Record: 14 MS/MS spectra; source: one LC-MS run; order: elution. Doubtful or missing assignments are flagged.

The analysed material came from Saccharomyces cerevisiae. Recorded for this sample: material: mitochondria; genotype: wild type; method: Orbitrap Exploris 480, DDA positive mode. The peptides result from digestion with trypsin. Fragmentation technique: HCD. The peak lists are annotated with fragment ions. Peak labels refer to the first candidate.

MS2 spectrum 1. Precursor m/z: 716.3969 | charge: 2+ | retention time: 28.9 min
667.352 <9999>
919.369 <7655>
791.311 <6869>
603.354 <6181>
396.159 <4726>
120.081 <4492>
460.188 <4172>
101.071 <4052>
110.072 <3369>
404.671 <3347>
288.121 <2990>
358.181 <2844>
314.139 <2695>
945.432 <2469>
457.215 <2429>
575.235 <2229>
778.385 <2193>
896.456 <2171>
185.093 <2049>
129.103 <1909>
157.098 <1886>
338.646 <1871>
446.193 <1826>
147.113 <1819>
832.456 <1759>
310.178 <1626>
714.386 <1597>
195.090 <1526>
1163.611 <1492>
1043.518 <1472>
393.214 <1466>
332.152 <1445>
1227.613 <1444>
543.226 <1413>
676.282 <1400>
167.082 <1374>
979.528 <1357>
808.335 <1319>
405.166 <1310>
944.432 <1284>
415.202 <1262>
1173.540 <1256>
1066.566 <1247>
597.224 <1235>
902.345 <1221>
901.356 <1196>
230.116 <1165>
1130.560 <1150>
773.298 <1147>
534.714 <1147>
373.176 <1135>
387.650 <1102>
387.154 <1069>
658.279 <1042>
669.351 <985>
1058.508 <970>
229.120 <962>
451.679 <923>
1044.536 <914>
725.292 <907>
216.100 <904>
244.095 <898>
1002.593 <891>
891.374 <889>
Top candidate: no peptide assigned

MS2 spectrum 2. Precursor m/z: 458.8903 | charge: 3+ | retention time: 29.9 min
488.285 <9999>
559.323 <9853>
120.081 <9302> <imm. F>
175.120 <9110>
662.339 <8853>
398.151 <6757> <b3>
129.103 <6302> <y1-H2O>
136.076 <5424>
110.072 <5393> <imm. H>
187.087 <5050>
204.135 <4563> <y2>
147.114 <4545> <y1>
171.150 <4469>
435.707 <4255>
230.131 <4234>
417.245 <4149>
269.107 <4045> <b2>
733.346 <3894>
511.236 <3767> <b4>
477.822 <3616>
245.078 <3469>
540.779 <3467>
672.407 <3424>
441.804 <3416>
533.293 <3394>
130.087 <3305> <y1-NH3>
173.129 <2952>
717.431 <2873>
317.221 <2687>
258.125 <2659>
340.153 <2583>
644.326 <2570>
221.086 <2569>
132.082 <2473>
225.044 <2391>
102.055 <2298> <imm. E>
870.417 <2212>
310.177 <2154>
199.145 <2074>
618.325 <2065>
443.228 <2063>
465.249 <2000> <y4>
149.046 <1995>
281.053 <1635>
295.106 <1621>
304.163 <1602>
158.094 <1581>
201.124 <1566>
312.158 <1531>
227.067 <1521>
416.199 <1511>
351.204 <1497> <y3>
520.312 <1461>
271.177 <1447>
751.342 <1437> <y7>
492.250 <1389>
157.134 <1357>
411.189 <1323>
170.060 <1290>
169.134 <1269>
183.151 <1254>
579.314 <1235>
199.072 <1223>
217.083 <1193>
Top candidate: MHELIGNN(+0.98)NFGK
Conf.: 0.60
Lower-ranked matches: MHELIGN(+0.98)NNFGK, probability 0.35
Localization is not certain.
Source protein: Large ribosomal subunit protein mL49 (IMG2, P25642)

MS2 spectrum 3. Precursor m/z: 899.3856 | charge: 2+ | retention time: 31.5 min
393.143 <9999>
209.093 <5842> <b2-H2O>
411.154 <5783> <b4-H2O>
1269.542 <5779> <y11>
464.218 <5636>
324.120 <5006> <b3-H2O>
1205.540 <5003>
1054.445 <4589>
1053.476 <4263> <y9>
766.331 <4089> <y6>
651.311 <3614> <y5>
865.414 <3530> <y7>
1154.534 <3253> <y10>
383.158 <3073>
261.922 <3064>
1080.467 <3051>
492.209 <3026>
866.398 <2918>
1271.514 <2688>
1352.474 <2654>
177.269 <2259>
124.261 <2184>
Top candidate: EPDSVDTGMVDEM(+15.99)VEK selected as M+1
Conf.: 0.90
Modified residues: oxidation on M13
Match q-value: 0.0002
Source protein: Protein AFG1 (AFG1, P32317)

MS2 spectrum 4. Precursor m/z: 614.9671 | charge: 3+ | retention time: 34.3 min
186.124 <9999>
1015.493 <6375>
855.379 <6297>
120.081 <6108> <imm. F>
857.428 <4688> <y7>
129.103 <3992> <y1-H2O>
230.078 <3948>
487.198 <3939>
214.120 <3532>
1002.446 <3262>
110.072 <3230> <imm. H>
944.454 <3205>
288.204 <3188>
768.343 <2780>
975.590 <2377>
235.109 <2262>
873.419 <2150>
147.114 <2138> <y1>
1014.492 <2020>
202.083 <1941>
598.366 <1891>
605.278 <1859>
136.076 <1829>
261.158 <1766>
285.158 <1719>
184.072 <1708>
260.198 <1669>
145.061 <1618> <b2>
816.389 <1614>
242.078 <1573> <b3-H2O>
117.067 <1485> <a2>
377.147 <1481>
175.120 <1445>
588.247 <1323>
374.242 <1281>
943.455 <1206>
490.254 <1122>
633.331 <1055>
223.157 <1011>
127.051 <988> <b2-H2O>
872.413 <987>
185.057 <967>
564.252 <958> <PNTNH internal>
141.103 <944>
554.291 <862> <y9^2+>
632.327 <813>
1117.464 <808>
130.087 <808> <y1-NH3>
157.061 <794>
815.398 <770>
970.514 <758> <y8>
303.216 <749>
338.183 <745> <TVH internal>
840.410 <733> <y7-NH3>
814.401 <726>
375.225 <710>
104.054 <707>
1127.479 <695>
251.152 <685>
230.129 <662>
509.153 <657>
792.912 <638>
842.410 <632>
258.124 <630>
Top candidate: GSDFETVHIPNTNHFK
Conf.: 0.90
Modified residues: none
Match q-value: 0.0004
Source protein: Protein FMP32, mitochondrial (FMP32, P43557)

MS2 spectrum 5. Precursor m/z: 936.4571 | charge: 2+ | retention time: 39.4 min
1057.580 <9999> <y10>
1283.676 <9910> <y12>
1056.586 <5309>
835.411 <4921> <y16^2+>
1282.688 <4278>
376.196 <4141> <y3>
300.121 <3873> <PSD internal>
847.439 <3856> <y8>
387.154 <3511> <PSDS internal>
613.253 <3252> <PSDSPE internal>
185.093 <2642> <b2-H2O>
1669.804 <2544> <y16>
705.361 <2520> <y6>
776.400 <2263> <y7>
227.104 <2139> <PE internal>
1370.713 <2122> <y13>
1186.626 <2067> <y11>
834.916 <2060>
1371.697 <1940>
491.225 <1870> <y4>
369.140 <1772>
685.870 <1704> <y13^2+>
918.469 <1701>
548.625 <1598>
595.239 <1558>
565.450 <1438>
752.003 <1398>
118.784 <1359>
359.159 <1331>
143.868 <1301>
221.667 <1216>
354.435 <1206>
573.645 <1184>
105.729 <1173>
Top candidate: TTPSDSPEPLAATLN(+0.98)SNR
Conf.: 0.98
Modified residues: deamidation on N15
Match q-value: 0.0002
Source protein: Pentamidine resistance factor, mitochondrial (PNT1, P38969)

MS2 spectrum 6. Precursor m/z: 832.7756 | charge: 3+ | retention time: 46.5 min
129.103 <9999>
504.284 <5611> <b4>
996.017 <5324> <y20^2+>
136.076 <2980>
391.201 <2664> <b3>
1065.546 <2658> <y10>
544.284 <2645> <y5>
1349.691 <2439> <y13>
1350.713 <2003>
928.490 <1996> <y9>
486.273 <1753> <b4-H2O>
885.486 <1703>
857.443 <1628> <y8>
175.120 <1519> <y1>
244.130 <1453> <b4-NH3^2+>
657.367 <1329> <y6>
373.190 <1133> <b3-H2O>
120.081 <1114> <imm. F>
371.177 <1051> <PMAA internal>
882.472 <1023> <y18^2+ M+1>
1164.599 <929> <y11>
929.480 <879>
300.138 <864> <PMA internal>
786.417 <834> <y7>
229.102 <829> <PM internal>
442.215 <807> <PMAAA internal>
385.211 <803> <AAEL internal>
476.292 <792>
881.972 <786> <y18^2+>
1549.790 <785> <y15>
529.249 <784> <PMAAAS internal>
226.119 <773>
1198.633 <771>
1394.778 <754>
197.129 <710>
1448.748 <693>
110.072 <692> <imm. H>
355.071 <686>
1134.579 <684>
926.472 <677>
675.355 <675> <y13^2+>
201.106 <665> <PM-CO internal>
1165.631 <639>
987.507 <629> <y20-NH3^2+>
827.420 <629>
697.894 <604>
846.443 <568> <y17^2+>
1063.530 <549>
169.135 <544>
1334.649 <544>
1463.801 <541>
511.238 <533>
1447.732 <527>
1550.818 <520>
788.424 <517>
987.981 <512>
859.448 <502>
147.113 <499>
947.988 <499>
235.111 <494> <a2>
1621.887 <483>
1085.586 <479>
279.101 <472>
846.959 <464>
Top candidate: FDKIPMAAASIGQVHAAELPSGQR selected as M+2
Conf.: 0.99
Modified residues: none
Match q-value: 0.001
Source protein: Atypical kinase COQ8, mitochondrial (COQ8, P27697)

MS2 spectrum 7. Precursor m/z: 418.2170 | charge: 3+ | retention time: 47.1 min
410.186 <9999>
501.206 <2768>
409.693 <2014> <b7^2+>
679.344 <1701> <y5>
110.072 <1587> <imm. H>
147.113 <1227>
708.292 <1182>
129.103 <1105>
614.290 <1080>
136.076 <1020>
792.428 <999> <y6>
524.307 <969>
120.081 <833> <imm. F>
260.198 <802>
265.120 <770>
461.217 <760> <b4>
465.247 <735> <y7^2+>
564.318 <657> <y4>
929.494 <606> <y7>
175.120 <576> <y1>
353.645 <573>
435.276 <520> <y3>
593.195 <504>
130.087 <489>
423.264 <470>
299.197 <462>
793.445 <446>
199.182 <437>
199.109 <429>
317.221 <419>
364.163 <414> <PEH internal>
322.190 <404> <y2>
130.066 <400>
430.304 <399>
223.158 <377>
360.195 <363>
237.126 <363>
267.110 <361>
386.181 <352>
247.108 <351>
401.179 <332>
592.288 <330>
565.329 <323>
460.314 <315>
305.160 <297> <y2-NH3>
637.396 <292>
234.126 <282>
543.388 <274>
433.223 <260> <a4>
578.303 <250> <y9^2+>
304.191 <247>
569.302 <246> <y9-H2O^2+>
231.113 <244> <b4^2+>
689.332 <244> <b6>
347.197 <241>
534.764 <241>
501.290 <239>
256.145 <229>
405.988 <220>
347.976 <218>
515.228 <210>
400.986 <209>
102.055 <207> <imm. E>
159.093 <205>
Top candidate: PPEHIDEIFR
Conf.: 0.99
Modified residues: none
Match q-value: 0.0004
Source protein: Large ribosomal subunit protein mL38 (MRPL35, Q06678)

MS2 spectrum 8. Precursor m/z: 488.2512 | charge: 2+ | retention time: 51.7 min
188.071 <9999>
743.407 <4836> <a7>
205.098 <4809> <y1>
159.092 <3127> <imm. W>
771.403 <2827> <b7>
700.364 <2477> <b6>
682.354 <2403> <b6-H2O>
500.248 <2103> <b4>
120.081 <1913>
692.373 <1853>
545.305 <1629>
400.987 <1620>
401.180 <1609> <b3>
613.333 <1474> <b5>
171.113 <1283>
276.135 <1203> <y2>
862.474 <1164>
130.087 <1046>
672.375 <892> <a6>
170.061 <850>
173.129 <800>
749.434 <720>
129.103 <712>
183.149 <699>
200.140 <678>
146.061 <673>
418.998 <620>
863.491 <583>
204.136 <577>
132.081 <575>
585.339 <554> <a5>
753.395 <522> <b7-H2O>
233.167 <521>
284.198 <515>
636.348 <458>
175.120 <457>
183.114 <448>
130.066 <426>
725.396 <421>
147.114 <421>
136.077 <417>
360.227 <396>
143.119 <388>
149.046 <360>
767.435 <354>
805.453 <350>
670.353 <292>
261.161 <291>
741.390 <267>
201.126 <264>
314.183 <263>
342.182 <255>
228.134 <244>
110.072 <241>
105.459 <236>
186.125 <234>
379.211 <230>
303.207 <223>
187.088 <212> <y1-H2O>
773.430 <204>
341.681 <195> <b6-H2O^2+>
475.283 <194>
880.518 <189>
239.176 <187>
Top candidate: REDVLSAW
Conf.: 0.99
Modified residues: none
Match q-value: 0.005
Source protein: Glycerol-3-phosphate dehydrogenase, mitochondrial (GUT2, P32191)

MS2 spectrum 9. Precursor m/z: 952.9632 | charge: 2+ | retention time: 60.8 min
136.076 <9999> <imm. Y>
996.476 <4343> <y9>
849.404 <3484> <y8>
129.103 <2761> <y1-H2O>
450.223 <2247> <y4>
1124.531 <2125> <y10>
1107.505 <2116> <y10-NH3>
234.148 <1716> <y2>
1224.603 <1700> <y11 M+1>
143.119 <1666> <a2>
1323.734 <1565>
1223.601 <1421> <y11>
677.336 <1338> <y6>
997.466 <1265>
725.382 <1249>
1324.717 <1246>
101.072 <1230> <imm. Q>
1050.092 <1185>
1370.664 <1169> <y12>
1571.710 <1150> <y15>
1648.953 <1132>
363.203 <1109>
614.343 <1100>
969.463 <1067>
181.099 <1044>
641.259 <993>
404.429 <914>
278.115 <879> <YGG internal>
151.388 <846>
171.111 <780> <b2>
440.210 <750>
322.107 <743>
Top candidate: GLYGGSFVQFGN(+0.98)NISESK
Conf.: 0.50
Lower-ranked matches: GLYGGSFVQFGNN(+0.98)ISESK, probability 0.45
Localization is not certain.
Source protein: Large ribosomal subunit protein bL28m (MRPL24, P36525)

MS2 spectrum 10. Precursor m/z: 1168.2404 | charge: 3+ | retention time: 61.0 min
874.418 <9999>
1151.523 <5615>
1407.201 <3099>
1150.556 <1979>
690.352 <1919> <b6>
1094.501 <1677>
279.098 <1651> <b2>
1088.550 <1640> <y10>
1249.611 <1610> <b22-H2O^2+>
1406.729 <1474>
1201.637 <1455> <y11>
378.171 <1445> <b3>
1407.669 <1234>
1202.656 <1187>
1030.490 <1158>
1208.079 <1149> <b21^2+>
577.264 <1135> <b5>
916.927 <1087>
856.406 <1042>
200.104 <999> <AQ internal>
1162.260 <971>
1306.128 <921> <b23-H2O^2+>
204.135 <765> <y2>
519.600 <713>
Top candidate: YDVAQLPSN(+0.98)HPIEDDHVEQIITIPIESEDGK
Conf.: 0.80
Lower-ranked matches: YDVAQLPSNHPIEDDHVEQ(+0.98)IITIPIESEDGK, probability 0.05
Localization is not certain.
Source protein: [Pyruvate dehydrogenase [acetyl-transferring]]-phosphatase 1, mitochondrial (PTC5, Q12511)

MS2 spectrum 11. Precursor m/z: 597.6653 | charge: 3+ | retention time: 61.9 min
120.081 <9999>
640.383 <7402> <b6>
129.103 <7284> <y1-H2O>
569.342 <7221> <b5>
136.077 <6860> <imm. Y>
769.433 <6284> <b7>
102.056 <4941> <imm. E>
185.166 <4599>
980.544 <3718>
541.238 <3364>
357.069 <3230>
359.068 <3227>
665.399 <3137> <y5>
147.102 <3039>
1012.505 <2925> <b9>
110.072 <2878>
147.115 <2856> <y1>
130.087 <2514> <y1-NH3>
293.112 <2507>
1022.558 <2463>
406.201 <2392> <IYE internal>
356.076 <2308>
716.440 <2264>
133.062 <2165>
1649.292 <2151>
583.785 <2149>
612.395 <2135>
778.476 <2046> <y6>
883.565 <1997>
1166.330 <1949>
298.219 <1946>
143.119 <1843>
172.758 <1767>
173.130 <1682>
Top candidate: RLIEGAEENIYEILK selected as M+1
Conf.: 0.90
Modified residues: none
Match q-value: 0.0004
Source protein: Glutamate--tRNA ligase, mitochondrial (MSE1, P48525)

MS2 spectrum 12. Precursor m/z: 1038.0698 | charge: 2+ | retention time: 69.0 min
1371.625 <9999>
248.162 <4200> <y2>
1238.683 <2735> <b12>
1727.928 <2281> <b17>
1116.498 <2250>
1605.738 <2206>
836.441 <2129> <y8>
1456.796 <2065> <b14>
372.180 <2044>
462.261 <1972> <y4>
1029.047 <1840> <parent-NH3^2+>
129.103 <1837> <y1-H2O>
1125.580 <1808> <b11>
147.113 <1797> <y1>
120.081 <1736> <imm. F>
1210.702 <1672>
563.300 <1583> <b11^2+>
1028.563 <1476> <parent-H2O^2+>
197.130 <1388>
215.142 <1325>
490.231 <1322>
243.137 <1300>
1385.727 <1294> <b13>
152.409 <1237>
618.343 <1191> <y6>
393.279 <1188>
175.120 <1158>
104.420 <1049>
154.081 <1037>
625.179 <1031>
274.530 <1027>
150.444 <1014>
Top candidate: ERLPGISETAAIFAGVDVTK selected as M+1
Conf.: 0.90
Modified residues: none
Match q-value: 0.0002
Source protein: Succinate dehydrogenase [ubiquinone] flavoprotein subunit, mitochondrial (SDH1, Q00711)

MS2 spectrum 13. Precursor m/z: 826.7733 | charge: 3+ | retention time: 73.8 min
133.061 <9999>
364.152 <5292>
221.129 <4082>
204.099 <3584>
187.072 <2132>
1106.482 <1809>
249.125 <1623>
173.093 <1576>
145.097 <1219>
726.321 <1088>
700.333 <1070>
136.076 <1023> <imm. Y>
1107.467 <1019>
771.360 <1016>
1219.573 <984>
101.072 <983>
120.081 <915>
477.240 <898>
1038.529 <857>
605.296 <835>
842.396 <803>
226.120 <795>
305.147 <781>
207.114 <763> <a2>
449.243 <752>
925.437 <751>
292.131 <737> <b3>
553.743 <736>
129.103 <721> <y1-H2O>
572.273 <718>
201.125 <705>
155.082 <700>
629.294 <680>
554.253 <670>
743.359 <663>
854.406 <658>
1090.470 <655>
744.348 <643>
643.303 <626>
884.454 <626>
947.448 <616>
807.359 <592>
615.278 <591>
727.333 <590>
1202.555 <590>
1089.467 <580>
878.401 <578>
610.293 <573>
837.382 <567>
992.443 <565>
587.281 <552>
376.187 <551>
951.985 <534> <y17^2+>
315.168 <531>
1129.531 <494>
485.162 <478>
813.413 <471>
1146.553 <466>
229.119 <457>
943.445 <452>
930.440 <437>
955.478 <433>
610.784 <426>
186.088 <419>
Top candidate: AYGLGIYVAAEDKHLVSEVLDSK selected as M+1
Conf.: 0.40

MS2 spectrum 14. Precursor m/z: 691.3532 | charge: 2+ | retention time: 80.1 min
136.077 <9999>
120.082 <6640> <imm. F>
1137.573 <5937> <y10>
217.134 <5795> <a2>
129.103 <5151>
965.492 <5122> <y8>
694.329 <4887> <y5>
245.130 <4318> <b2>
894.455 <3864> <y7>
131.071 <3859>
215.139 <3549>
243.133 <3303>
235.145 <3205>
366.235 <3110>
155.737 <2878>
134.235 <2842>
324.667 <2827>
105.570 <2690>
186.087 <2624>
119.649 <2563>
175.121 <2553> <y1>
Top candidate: PFTAASIGEWFR
Conf.: 0.90
Modified residues: none
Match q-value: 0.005
Source protein: ATP synthase subunit alpha, mitochondrial (ATP1, P07251)